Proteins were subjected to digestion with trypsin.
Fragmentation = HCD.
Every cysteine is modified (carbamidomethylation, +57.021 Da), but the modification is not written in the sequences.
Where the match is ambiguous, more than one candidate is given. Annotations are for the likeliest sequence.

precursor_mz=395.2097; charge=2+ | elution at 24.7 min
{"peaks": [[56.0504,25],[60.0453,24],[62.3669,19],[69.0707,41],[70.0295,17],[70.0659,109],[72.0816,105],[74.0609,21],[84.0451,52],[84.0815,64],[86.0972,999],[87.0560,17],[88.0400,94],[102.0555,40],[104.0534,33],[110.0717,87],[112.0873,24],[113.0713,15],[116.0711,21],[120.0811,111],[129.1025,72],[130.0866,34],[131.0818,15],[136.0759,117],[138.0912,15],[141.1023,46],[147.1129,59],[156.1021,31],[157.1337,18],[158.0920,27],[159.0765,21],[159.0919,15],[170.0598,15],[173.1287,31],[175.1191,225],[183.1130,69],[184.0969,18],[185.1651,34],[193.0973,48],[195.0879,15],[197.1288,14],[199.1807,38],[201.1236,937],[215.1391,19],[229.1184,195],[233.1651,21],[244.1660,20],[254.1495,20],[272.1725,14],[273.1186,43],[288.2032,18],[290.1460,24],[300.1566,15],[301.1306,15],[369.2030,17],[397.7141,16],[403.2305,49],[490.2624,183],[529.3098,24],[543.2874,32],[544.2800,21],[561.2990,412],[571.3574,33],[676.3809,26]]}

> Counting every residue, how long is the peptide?
A total of 7 residues.

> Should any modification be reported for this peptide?
No, none to report.

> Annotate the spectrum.
y_1 +R 175.1191; y_2 +D 290.1460; y_3 +L 403.2305; y_4 +S 490.2624; y_5 +A 561.2990; b_2 +DL 229.1184; b_3 +A 300.1566; y_1-NH3 158.0920; y_2-NH3 273.1186; y_5-H2O 543.2874; a_1 88.0400; a_2 201.1236; internal AS-CO 131.0818; internal AS 159.0765; immonium S 60.0453; immonium L/I 86.0972; immonium R-NH3 112.0873

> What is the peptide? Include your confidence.
1) DLASLDR, 98%